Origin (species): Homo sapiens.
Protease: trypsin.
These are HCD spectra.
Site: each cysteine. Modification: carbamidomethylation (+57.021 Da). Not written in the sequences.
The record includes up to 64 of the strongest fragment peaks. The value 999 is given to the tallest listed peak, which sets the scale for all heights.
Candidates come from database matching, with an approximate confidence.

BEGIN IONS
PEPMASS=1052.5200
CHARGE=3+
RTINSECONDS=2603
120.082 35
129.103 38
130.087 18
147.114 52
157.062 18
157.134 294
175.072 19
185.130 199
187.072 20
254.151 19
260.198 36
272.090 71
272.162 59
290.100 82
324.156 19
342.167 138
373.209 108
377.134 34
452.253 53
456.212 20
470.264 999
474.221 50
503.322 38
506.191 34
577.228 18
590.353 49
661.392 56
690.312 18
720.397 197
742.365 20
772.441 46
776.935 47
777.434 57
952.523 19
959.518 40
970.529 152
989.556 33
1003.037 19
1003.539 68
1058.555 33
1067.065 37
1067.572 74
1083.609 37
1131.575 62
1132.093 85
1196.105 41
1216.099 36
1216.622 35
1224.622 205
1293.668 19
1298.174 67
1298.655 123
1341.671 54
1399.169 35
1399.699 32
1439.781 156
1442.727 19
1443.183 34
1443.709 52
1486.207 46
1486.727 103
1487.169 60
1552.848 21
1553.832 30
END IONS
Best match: ALSSDSFGEEQSTTYLPEASGSVLKTPPEK
Match probability: 99%
PTMs: none; Formula: C137H215N33O52; Error: +5.9 ppm; Matched intensity: 71%; Backbone bonds with an ion: 15 of 29; Source protein: Cell division cycle protein 20 homolog B (CDC20B, Q86Y33); Location: 84-113; Order not fixed by the main ion series: A1-L2, S6-F7, T13-Y15, P17-T26, P28-E29
What each peak is:
| m/z | ion |
|---|---|
| 147.114 | y1 |
| 373.209 | y3 |
| 470.264 | y4 |
| 1439.781 | y14 |
| 720.397 | y14++ |
| 1552.848 | y15 |
| 776.935 | y15++ |
| 959.518 | y18++ |
| 1003.037 | y19++ |
| 1067.065 | y20++ |
| 1131.575 | y21++ |
| 1196.105 | y22++ |
| 1224.622 | y23++ |
| 1341.671 | y25++ |
| 1399.169 | y26++ |
| 1486.207 | y28++ |
| 185.130 | b2 |
| 272.162 | b3 |
| 474.221 | b5 |
| 129.103 | y1-H2O |
| 130.087 | y1-NH3 |
| 452.253 | y4-H2O |
| 1058.555 | y20-NH3++ |
| 1216.099 | y23-NH3++ |
| 254.151 | b3-H2O |
| 456.212 | b5-H2O |
| 690.312 | b7-H2O |
| 157.134 | a2 |
| 157.062 | int SS-H2O |
| 175.072 | int SS |
| 187.072 | int GE |
| 272.090 | int SSD-H2O |
| 290.100 | int SSD |
| 324.156 | int PPE |
| 377.134 | int SSDS |
| 120.082 | Imm-F |
| 777.434 | y15++ 13C |
| 1067.572 | y20++ 13C |